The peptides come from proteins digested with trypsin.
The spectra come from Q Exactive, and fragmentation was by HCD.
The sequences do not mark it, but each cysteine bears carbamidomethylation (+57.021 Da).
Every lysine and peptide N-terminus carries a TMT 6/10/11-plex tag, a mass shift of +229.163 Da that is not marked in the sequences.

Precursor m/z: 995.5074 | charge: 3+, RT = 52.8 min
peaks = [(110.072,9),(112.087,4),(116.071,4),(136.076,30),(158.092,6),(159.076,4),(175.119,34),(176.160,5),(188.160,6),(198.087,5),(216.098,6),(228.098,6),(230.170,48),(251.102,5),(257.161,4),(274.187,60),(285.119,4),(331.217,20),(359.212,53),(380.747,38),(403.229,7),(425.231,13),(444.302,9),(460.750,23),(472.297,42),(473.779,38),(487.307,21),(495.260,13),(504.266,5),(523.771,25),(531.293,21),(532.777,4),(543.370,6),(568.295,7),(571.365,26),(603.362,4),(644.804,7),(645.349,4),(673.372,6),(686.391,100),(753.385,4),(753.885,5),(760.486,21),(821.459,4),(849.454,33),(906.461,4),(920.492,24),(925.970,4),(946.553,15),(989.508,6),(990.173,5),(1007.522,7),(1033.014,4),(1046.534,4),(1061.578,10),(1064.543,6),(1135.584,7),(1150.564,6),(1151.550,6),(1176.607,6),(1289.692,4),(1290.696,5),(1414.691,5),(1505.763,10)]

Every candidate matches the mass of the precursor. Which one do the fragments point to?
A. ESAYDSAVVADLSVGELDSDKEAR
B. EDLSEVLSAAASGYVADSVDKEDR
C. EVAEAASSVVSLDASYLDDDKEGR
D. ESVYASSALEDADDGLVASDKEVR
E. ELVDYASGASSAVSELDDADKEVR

Best fit: E
Series b and y, matched ions: 2 for A, 3 for B, 3 for C, 6 for D and 25 for E.

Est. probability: 99%
Annotated peaks:
ion	m/z
b4	686.391
y2	274.187
b1	359.212
cleaved tag	230.170
b2	472.297
y6(2+)	473.779
y4(2+)	380.747
y1	175.119
b5	849.454
Y immonium	136.076
b3	571.365
b6	920.492
y4	760.486
y7(2+)	531.293
internal-KE	487.307
a1	331.217
y6	946.553
y11	1505.763
y7	1061.578
a2	444.302
y3	403.229
b7	1007.522
b9	1135.584
y17(2+)	989.508
b8	1064.543
y1-NH3	158.092
internal-ADKE	673.372
a3	543.370
y8	1176.607
internal-ASG	216.098
internal-ASG-H2O	198.087
y11(2+)+i	753.885
y9+i	1290.696
y9	1289.692
y11(2+)	753.385
y2-NH3	257.161
b8-H2O	1046.534
R-NH3 immonium	112.087
y18(2+)	1033.014
a5	821.459
y9(2+)	645.349
internal-AS	159.076